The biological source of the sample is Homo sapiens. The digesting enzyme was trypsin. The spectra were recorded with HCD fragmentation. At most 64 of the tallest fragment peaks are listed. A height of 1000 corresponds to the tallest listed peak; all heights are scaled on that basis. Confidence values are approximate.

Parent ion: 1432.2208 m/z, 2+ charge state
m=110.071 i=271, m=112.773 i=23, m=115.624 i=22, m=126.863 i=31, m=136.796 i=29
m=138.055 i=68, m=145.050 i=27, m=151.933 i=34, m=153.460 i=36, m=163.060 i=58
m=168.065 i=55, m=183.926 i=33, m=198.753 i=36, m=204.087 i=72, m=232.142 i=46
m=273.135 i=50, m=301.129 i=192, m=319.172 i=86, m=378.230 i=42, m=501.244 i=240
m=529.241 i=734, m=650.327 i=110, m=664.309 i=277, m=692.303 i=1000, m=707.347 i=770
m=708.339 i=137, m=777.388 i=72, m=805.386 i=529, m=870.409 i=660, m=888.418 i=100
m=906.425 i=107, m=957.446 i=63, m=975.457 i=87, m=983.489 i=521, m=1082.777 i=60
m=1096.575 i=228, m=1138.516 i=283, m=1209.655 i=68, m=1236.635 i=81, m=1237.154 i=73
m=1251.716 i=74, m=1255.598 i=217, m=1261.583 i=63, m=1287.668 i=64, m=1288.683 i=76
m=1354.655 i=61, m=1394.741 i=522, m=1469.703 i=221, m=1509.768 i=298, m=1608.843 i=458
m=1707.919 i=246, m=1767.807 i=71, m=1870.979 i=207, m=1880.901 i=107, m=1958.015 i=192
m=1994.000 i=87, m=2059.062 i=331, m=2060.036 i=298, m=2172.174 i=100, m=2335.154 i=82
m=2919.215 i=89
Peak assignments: y2 (232.142); y3 (319.172); y6 (650.327); y7 (707.347); y8 (870.409); y9 (983.489); y10 (1096.575); y11 (1209.655); y13 (1394.741); y14 (1509.768); y15 (1608.843); y16 (1707.919); y17 (1870.979); y18 (1958.015); y19 (2059.062); y20 (2172.174); y21 (2335.154); y22++ (1236.635); b4 (529.241); b5 (692.303); b6 (805.386); b7 (906.425); b10 (1255.598); b11 (1354.655); b12 (1469.703); b17 (1994.000); b7-H2O (888.418); b8-H2O (975.457); b9-H2O (1138.516); a4 (501.244); a5 (664.309); a6 (777.388); internal YH-CO (273.135); internal YH (301.129); imm(H) (110.071)
Top hit: DLYHYITSYVVDGQIIIYGPAYSGR
Conf.: very strong
Modified residues: none
Elemental formula: C134H195N31O39
Theoretical neutral mass: 2862.4228 Da
Precursor mass error: +1.5 ppm
Share of listed intensity explained: 85%
Neutral mass: 2862.427 Da
Stretches of unproven order: D1-Y3, G13-Q14, P20-Y22, G24-R25